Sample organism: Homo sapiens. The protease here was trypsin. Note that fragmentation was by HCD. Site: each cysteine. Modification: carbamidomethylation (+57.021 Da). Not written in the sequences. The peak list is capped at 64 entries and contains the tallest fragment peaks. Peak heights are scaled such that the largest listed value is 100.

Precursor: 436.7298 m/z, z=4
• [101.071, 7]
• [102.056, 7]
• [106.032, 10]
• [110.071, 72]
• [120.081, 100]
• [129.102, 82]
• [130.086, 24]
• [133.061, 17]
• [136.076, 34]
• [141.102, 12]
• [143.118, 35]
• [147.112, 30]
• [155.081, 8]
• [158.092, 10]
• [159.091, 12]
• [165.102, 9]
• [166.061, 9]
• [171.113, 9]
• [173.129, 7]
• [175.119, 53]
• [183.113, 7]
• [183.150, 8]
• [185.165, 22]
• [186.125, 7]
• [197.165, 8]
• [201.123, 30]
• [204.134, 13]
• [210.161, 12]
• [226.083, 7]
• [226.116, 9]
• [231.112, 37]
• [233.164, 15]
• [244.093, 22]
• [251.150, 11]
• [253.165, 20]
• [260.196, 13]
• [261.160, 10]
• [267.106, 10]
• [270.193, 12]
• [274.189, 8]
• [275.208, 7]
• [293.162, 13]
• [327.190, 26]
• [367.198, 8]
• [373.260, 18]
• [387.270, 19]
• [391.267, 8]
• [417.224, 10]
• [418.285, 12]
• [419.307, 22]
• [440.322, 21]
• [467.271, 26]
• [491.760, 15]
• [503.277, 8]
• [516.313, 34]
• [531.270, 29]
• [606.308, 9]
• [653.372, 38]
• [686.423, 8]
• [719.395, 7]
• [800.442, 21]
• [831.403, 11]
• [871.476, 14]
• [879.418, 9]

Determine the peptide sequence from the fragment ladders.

Since the precursor at m/z 436.7298 has charge 4+, its neutral mass is 1742.890 Da.

y ions, from the C-terminus, starting at water plus a proton (19.018):
y1 175.119: +156.101 = R
y2 274.189: +99.070 = V
y3 387.270: +113.081 = L/I
y4 516.313: +129.043 = E
y5 653.372: +137.059 = H
y6 800.442: +147.070 = F
y7 871.476: +71.034 = A
Step from the last y ion to MH+: 872.42 = a stretch that the mass alone does not identify

b series, read from the N-terminus, beginning at a proton (1.007):
b2 270.193: +269.186 = a gap, perhaps L/I + R
b3 417.224: +147.031 = M(+15.99)
b4 531.270: +114.046 = N

From b 531.270, y 871.476 and the neutral mass: 342.16 = a stretch that the mass alone does not identify

Together the steps give <269.186>M[Oxidation]N<342.16>AFHELVR, with each open stretch written as its mass. Each L may be isoleucine.

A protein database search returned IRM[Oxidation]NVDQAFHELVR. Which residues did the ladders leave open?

269.186 = IR (calculated 269.185)
342.16 = VDQ (calculated 342.154)
Calculated mass 1742.889 Da; observed 1742.890 Da.

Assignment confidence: high, 99%
Fragment matches: Q immonium = 101.071, E immonium = 102.056, H immonium = 110.071, F immonium = 120.081, y1-NH3 = 158.092, y1 = 175.119, b2-NH3 = 253.165, b2 = 270.193, y2 = 274.189, y5++ = 327.190, y3 = 387.270, b3 = 417.224, b4-CH4SO = 467.271, y8-NH3++ = 491.760, a4 = 503.277, y4 = 516.313, b4 = 531.270, y5 = 653.372, y6 = 800.442, y7 = 871.476